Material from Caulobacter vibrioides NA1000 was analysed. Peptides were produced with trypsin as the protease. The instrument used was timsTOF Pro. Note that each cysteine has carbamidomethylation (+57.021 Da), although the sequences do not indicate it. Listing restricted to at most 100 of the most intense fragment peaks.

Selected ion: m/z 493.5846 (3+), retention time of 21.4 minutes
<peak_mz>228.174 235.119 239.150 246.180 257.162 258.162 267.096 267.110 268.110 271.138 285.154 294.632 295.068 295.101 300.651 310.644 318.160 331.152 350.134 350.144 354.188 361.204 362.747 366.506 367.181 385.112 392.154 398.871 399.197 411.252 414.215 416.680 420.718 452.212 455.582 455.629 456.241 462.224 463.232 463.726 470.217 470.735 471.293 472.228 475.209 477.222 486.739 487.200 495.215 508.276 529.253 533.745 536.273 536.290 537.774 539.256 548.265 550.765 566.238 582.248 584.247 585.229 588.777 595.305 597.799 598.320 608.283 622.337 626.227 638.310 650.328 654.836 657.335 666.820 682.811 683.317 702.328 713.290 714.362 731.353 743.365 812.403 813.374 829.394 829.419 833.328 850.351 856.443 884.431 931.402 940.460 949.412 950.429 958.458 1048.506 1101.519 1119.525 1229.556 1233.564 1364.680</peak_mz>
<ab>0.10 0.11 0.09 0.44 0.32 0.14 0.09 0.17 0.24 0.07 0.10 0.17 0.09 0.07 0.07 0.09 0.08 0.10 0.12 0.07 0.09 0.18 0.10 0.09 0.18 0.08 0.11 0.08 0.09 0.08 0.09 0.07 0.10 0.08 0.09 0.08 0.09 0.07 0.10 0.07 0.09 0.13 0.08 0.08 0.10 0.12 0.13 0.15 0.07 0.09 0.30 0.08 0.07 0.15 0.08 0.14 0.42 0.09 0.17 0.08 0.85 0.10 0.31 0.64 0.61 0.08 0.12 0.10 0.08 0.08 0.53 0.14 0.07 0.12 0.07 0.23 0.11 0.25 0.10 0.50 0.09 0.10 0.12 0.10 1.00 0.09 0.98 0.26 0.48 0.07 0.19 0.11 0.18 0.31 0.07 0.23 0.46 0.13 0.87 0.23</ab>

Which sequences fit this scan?
GGGIVHEPHSFDVK
Posterior probability: 0.99
Close rivals: none found

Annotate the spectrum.
y2 (246.180), y3 (361.204), y4 (508.276), y5 (595.305), y7 (829.419), y8 (958.458), y9++ (548.265), y10++ (597.799), y12 (1364.680), b4 (285.154), b7 (650.328), b9 (884.431), b12 (1233.564), b13++ (666.820), y6-H2O (714.362), y7-NH3 (812.403), y8-H2O (940.460), y8-H2O++ (470.735), y9-H2O++ (539.256), b11-H2O++ (550.765), b12-H2O++ (608.283), a4 (257.162), a9 (856.443), internal SFD (350.134), internal VHEP (463.232), internal PHSFD (584.247), internal PHSFDV (683.317)